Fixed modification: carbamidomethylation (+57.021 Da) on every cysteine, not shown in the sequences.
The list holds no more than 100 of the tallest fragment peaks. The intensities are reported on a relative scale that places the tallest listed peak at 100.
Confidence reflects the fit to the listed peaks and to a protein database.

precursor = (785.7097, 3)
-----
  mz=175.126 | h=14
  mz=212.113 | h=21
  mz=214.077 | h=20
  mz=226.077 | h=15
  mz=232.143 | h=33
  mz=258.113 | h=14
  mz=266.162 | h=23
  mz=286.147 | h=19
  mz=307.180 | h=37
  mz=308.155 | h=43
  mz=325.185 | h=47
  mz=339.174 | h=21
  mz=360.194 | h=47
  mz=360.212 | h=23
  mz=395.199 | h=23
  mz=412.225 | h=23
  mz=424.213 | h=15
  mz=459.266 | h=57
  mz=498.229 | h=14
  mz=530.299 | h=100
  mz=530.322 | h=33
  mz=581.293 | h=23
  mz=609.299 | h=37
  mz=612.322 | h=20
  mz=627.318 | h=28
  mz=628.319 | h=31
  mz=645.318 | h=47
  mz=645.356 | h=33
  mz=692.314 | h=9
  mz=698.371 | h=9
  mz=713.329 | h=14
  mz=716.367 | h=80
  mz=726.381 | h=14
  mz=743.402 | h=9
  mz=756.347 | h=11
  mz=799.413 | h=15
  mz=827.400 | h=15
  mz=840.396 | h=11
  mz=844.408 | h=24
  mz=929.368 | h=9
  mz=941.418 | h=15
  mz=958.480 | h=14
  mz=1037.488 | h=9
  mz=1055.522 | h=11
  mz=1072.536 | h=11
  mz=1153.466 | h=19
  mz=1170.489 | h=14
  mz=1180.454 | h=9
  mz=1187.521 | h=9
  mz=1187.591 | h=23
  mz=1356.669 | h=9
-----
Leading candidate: NPISGSAVNSAGIDNNQAN(deam)AVQGR, 0.95
Molecular formula: C94H155N33O38; Calculated mass: 2354.1211 Da; Matched intensity: 52%; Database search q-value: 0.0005; From protein: Outer membrane protein (BB406_06475, A0AAE5U887); Location: 281-304; Precursor neutral mass: 2354.107 Da; Order not shown by the fragments: N1-P2, G5-A7, N9-G12, D14-N15, N16-Q17, A18-N19, G23-R24
Peak labels: 232.143 is y2+; 307.180 is b3-H2O+; 308.155 is b3-NH3+; 325.185 is b3+; 360.194 is y3+; 395.199 is b4-NH3+; 412.225 is b4+; 459.266 is y4+; 530.299 is y5+; 609.299 is b7-H2O+; 627.318 is b7+; 716.367 is y7+; 726.381 is b8+; 827.400 is y8-NH3+; 958.480 is y9+; 1037.488 is b12-H2O+; 1055.522 is b12+; 1072.536 is y22++; 1187.521 is y11+

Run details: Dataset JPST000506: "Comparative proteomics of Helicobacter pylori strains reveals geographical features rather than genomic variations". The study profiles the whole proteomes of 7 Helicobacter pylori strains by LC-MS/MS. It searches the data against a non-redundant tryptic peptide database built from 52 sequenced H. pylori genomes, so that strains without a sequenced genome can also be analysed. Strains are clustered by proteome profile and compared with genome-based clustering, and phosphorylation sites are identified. Conditions of this sample: organism: Helicobacter pylori. Proteolysis: trypsin.